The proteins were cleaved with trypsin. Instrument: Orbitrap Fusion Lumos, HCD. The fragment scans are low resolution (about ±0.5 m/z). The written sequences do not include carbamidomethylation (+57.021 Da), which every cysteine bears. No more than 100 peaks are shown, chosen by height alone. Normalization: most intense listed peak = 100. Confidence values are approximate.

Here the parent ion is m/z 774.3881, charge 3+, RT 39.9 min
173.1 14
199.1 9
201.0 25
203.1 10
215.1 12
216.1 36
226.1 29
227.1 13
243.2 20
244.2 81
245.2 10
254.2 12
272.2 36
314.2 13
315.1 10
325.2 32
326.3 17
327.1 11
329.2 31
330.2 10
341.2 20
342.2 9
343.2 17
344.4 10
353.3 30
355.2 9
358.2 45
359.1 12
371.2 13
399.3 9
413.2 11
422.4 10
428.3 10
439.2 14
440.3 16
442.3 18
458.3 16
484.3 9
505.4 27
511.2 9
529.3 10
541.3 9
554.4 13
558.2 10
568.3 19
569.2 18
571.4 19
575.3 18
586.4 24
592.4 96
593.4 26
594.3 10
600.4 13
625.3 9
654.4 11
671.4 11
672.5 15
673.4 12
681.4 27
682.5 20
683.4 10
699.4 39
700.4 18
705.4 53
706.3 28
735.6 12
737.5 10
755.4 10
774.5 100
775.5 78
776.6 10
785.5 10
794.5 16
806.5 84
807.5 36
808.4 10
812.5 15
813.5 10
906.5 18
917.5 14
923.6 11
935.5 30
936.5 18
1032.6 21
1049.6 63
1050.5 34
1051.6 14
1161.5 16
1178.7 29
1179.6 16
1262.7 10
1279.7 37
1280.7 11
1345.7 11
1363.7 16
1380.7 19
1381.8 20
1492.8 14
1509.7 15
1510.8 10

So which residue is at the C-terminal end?
K, that is, lysine.

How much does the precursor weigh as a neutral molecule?
Taking the proton mass 1.00728 off the m/z and then multiplying by 3 gives 2320.142 Da.

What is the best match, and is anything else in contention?
EAAVSQILETTENETLSFNPK
Match probability: 0.99

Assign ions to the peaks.
173.1: a2 | 244.2: y2 | 254.2: b3-H2O | 272.2: b3 | 341.2: y3-NH3 | 353.3: b4-H2O or y6^2 | 358.2: y3 | 359.1: y3 iso1 | 371.2: b4 | 440.3: b5-H2O | 458.3: b5 | 505.4: y4 | 568.3: b6-H2O | 575.3: y5-NH3 | 586.4: b6 | 592.4: y5 | 593.4: y5 iso1 | 671.4: a7 | 681.4: b7-H2O | 699.4: b7 | 700.4: b7 iso1 | 705.4: y6 | 706.3: y6 iso1 | 755.4: y13^2 | 794.5: b8-H2O | 806.5: y7 | 807.5: y7 iso1 | 812.5: b8 | 917.5: y8-H2O | 923.6: b9-H2O or y16-H2O^2 | 935.5: y8 | 936.5: y8 iso1 | 1032.6: y9-NH3 | 1049.6: y9 | 1050.5: y9 iso1 | 1178.7: y10 | 1179.6: y10 iso1 | 1279.7: y11 | 1280.7: y11 iso1 | 1363.7: y12-NH3 | 1380.7: y12 | 1381.8: y12 iso1 | 1509.7: y13 | 1510.8: y13 iso1